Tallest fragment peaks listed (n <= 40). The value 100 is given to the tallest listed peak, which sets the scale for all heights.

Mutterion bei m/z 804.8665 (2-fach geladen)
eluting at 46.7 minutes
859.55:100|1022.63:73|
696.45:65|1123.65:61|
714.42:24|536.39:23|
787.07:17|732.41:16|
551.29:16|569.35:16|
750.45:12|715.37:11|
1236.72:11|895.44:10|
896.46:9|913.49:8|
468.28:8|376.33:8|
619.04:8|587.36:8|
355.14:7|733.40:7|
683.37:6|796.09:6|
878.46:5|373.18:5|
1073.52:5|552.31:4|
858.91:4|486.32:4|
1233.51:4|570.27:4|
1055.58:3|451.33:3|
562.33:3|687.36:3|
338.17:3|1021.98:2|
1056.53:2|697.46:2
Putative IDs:
1) ENELTYYC[+57.0215]C[+57.0215]K[+229.1629] - near certain, 99%
Mass error: +1.4 ppm | Explained intensity: 80% | Protein's organism: Homo sapiens
Assignments: 376.33 y1 +K[+229.1629], 536.39 y2 +C[+57.0215], 696.45 y3 +C[+57.0215], 859.55 y4 +Y, 1022.63 y5 +Y, 1123.65 y6 +T, 562.33 y6^2+, 1236.72 y7 +L, 619.04 y7^2+, 683.37 y8^2+ +E, 373.18 b3 +ENE, 486.32 b4 +L, 587.36 b5 +T, 750.45 b6 +Y, 913.49 b7 +Y, 1073.52 b8 +C[+57.0215], 1233.51 b9 +C[+57.0215], 355.14 b3-H2O, 468.28 b4-H2O, 569.35 b5-H2O, 732.41 b6-H2O, 895.44 b7-H2O, 1055.58 b8-H2O, 796.09 p-H2O^2+, 697.46 y3 iso1

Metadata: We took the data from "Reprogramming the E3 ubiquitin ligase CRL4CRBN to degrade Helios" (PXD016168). The sample is from Homo sapiens. Recorded for this sample: run type: fraction series; strain: Jurkat; material: cells; health: T-cell acute lymphoblastic leukemia cell line; time: 4 hours; tmt channels: vehicle (DMSO) x3, ALV1 1 µM, ALV2 1 µM; fraction: 12. Digestion of the proteins employed trypsin. Data were collected with CID fragmentation on Orbitrap Fusion Lumos. Fragment m/z values are accurate only to about 0.5.